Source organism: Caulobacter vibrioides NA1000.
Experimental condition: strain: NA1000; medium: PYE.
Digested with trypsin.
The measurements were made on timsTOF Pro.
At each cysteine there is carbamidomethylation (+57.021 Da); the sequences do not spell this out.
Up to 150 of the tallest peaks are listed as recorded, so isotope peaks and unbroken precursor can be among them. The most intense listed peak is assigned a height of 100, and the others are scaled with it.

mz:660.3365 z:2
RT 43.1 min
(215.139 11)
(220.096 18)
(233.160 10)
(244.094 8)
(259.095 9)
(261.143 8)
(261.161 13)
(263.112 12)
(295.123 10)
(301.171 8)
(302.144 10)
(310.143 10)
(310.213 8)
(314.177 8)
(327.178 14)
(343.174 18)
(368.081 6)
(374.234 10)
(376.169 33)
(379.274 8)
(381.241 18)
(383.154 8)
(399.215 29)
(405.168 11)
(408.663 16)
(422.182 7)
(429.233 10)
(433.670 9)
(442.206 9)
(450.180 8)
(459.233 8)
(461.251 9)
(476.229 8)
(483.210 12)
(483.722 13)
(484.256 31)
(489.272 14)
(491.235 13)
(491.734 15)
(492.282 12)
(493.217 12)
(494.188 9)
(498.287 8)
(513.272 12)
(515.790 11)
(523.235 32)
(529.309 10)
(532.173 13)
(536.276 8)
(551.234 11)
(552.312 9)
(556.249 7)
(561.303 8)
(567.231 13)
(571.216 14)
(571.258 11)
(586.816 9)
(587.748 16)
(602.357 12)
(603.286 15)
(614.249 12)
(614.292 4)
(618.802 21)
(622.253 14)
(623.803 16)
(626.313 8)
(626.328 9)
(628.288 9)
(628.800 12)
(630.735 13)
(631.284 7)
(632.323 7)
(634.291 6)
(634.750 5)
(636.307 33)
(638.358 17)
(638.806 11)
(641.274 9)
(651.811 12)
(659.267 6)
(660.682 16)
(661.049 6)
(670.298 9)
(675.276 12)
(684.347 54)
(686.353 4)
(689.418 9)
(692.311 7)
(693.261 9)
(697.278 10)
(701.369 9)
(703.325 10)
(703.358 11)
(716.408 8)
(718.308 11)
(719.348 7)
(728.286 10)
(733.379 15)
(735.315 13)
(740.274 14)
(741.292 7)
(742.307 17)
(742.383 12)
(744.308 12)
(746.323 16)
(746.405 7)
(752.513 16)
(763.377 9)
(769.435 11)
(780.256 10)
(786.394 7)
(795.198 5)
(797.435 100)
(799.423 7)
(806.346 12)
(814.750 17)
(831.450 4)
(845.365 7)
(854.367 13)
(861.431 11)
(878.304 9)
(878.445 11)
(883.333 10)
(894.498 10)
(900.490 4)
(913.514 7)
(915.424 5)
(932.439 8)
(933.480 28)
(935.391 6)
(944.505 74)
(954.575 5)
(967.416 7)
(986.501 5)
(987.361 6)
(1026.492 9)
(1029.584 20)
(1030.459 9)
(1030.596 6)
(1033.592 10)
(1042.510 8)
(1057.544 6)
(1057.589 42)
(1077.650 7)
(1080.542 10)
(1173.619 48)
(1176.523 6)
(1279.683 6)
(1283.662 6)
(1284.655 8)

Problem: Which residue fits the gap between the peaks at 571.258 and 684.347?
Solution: Peak-to-peak difference 113.089; matches leucine or isoleucine (L/I), residue mass 113.084.

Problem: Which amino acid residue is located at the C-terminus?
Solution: E (glutamate).

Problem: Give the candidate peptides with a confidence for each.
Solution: KNAPCIIFIDE
Match probability: 98%

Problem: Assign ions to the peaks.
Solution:
- 797.435: b7+
- 944.505: b8+
- 684.347: b6+
- 1057.589: b9+
- 376.169: y3+
- 523.235: y4+
- 484.256: internal-PCII
- 399.215: b7++
- 1029.584: a9+
- 489.272: internal-IFID
- 651.811: p-NH3++
- 769.435: a7+
- 571.258: b5+
- 586.816: b10++
- 314.177: b3+
- 1030.596: a9+ isotope

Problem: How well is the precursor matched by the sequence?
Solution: Calc. m/z 660.3368, error -0.5 ppm.

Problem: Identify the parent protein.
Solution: ATP-dependent zinc metalloprotease FtsH (ftsH, B8H444), residues 241 to 251.

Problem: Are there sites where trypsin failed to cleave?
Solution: n = 1; after K1.

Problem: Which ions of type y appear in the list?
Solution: y3 and y4.